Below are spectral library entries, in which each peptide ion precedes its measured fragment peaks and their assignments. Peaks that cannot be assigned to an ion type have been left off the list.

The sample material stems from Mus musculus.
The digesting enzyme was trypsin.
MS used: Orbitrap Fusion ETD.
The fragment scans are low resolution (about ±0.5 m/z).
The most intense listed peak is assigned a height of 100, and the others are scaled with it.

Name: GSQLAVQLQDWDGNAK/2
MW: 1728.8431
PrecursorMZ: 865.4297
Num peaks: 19
556.23 44 b6
690.27 25 y6
779.35 24 b8-H2O
797.44 54 b8
798.46 32 b8 isotope
805.34 71 y7
806.47 29 y7 isotope
856.20 65 precursor-H2O++
925.44 34 b9
933.41 74 y8
934.38 27 y8 isotope
1040.45 33 b10
1046.46 69 y9
1047.47 29 y9 isotope
1174.50 100 y10
1175.53 51 y10 isotope
1273.57 60 y11
1274.58 39 y11 isotope
1344.55 25 y12
ID confidence: 0.99

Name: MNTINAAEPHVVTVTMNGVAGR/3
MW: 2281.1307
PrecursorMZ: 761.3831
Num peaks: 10
704.27 22 y7
719.56 71 y14++
783.95 25 y15++
805.38 18 y8
819.62 32 y16++
855.08 26 y17++
912.06 100 y18++
968.60 32 y19++
1005.47 16 y10
1019.16 55 y20++
ID confidence: 0.99

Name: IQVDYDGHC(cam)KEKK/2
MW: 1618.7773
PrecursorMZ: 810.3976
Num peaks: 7
734.25 52 b6
774.33 100 b7-NH3
775.23 49 b7-NH3 isotope
886.43 41 y7
928.57 83 b8
929.48 53 b8 isotope
1378.78 32 y11
ID confidence: 0.95